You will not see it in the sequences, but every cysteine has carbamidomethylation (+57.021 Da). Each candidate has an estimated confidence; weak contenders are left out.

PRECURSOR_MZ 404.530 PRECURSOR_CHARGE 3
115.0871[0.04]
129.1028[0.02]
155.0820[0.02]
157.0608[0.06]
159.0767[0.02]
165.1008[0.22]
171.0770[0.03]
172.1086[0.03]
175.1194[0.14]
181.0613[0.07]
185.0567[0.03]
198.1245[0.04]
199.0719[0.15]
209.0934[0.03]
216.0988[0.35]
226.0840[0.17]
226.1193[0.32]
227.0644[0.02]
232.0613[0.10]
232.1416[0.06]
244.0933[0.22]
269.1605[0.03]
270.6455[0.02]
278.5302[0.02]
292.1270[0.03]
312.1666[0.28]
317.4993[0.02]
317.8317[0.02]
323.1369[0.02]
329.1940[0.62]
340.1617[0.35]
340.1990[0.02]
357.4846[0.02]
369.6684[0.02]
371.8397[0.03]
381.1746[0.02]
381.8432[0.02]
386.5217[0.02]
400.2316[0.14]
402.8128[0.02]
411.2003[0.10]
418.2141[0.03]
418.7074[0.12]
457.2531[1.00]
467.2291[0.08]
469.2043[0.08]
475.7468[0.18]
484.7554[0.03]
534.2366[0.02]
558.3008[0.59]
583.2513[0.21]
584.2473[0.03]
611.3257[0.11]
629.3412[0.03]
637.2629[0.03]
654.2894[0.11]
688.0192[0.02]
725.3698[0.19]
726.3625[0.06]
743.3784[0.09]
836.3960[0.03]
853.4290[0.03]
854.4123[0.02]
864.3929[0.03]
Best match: NEPQNATGAPGR - 0.99
Matched intensity: 83%
Bond coverage: 9 of 11
From protein: Ras-related protein Rab-5C (RAB5C, P51148)
Position in protein: 185-196
Organism: Homo sapiens
Measured neutral mass: 1210.568 Da
Peak assignments: 155.0820 [int. PG]; 159.0767 [int. TG]; 165.1008 [y3 2+]; 175.1194 [y1]; 198.1245 [int. PQ-CO]; 216.0988 [a2]; 226.0840 [b2-H2O]; 226.1193 [int. PQ]; 227.0644 [b2-NH3]; 232.1416 [y2]; 244.0933 [b2]; 270.6455 [y6-H2O 2+]; 312.1666 [y3-NH3]; 323.1369 [b3-H2O]; 329.1940 [y3]; 340.1617 [int. PQN]; 400.2316 [y4]; 411.2003 [int. PQNA]; 457.2531 [y5]; 469.2043 [b4]; 475.7468 [y10-H2O 2+]; 484.7554 [y10 2+]; 558.3008 [y6]; 583.2513 [b5]; 611.3257 [y7-H2O]; 629.3412 [y7]; 637.2629 [b6-NH3]; 654.2894 [b6]; 725.3698 [y8-H2O]; 726.3625 [y8-NH3]; 743.3784 [y8]; 853.4290 [y9-H2O]; 854.4123 [y9-NH3]

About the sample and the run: Source species: Homo sapiens. Enzyme: trypsin. Ions fragmented via HCD.